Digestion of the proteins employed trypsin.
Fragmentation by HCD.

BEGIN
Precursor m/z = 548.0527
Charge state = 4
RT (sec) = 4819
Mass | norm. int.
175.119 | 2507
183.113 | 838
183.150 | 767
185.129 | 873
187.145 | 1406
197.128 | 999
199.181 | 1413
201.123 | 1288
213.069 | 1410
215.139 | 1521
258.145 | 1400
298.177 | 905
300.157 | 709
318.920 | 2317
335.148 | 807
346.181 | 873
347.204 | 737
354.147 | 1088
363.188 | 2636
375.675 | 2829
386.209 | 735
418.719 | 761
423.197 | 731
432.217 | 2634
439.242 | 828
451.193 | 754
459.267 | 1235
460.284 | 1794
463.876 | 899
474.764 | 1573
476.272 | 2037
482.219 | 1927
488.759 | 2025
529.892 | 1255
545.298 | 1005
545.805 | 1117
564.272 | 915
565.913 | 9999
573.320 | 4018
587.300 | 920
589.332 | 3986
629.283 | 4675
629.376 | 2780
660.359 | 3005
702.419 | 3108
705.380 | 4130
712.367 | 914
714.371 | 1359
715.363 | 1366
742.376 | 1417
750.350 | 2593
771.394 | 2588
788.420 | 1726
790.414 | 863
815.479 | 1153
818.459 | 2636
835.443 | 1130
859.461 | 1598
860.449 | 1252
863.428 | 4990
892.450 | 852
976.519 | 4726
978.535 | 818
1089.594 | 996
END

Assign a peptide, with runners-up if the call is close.
PSEHIADLLIQLAQSPLSEK
Posterior probability: 0.99

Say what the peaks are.
363.188: y3 | 476.272: y4 | 573.320: y5 | 660.359: y6 | 788.420: y7 | 859.461: y8 | 451.193: b4 | 564.272: b5 | 750.350: b7 | 375.675: b7(2+) | 863.428: b8 | 432.217: b8(2+) | 976.519: b9 | 488.759: b9(2+) | 1089.594: b10 | 545.298: b10(2+) | 258.145: y2-18 | 771.394: y7-17 | 423.197: a4 | 298.177: int. SPL | 300.157: int. IAD | 545.805: b10(2+) isotope

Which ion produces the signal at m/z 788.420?
At m/z 788.420: y7, corresponding to the last 7 residues (QSPLSEK), charge 1+.